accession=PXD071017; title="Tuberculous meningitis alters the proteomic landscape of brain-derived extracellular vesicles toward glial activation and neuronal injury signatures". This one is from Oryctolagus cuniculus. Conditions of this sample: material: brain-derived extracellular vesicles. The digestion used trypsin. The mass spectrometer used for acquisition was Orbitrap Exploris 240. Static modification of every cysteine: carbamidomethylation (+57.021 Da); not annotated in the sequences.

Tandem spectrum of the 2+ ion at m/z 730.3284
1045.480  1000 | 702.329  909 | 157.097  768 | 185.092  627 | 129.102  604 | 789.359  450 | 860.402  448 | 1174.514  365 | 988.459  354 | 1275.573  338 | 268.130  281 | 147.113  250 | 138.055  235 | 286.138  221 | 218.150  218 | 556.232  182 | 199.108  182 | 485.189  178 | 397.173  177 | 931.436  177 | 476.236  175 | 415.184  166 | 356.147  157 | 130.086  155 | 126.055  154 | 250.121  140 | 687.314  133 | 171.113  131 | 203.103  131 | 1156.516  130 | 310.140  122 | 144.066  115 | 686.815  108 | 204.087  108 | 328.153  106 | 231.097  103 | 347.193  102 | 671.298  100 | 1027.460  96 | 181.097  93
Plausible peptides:
#1 SPTEGGAASPEEEAK - very high, 99%
Molecular formula: C59H94N16O27 | Precursor error: -3.5 ppm | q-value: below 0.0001 | Neutral mass: 1458.642 Da
Peak identities: [(129.10, "y1-H2O+"), (130.09, "y1-NH3+"), (147.11, "y1+"), (157.10, "a2+"), (171.11, "int. PT-CO"), (181.10, "int. PT-H2O"), (185.09, "b2+"), (199.11, "int. PT"), (203.10, "int. TE-CO"), (218.15, "y2+"), (231.10, "int. TE"), (268.13, "b3-H2O+"), (286.14, "b3+"), (310.14, "int. PTE-H2O"), (328.15, "int. PTE"), (347.19, "y3+"), (356.15, "int. PEE"), (397.17, "b4-H2O+"), (415.18, "b4+"), (476.24, "y4+"), (485.19, "int. PEEE"), (671.30, "b8+"), (686.82, "y14++"), (687.31, "y14++ isotope"), (702.33, "y6+"), (789.36, "y7+"), (860.40, "y8+"), (931.44, "y9+"), (988.46, "y10+"), (1027.46, "y11-H2O+"), (1045.48, "y11+"), (1156.52, "y12-H2O+"), (1174.51, "y12+"), (1275.57, "y13+")]